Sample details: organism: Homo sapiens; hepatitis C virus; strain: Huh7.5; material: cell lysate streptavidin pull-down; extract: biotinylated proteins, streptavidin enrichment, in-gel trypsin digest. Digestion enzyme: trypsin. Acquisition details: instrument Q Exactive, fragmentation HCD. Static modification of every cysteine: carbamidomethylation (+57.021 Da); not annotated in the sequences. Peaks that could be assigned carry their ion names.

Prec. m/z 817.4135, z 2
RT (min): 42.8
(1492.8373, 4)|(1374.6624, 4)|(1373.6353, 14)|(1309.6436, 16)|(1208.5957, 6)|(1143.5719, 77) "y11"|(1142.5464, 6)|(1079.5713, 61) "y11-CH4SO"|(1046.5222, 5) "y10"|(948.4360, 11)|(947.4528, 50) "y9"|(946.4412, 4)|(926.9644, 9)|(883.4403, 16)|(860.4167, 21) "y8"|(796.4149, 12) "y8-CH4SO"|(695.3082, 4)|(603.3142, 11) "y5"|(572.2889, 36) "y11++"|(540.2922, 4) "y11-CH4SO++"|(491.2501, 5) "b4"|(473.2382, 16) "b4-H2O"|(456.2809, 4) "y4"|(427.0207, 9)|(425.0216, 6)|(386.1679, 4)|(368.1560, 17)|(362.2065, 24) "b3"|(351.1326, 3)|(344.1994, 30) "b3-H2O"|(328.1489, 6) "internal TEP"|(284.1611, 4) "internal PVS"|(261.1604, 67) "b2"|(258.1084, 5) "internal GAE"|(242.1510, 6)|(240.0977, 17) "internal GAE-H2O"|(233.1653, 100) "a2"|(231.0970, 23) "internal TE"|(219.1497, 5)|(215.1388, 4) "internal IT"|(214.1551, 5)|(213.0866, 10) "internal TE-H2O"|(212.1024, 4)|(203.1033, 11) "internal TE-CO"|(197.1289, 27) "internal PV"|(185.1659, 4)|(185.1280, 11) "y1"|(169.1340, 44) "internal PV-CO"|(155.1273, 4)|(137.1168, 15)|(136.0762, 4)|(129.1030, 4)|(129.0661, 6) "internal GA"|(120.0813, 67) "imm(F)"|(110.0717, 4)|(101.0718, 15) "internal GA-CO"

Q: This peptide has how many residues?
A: It contains 15 residues.

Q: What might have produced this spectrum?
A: FITEPVSGAEM(+15.99)GTLR(+10.01)
Assignment confidence: very strong